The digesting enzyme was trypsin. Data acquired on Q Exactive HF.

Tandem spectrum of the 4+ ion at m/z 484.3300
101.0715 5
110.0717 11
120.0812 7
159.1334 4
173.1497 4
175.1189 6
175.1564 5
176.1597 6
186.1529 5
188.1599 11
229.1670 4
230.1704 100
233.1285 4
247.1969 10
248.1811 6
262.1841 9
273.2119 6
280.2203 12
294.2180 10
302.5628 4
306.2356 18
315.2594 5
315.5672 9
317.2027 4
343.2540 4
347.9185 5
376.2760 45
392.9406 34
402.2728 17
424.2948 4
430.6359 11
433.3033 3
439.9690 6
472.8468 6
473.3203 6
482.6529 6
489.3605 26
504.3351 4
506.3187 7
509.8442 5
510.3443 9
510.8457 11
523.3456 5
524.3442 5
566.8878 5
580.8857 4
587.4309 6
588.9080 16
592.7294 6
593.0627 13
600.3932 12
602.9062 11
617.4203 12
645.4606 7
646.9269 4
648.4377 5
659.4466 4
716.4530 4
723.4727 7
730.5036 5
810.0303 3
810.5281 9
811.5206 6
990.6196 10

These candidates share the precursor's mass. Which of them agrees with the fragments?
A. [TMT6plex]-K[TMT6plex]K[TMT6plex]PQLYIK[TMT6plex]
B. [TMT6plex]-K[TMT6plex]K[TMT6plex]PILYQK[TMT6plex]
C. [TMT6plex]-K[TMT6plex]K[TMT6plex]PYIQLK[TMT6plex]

C.

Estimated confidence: high
Assignments: 101.0715 immonium Q | 230.1704 tag ion | 294.2180 b1²⁺ | 315.5672 b2³⁺ | 347.9185 b3³⁺ | 376.2760 y1 | 402.2728 b4³⁺ | 439.9690 b5³⁺ | 472.8468 b2²⁺ | 482.6529 b6³⁺ | 489.3605 y2 | 587.4309 b1 | 600.3932 y3-NH3 | 602.9062 b4²⁺ | 617.4203 y3 | 659.4466 b5²⁺ | 723.4727 b6²⁺ | 730.5036 y4 | 990.6196 y6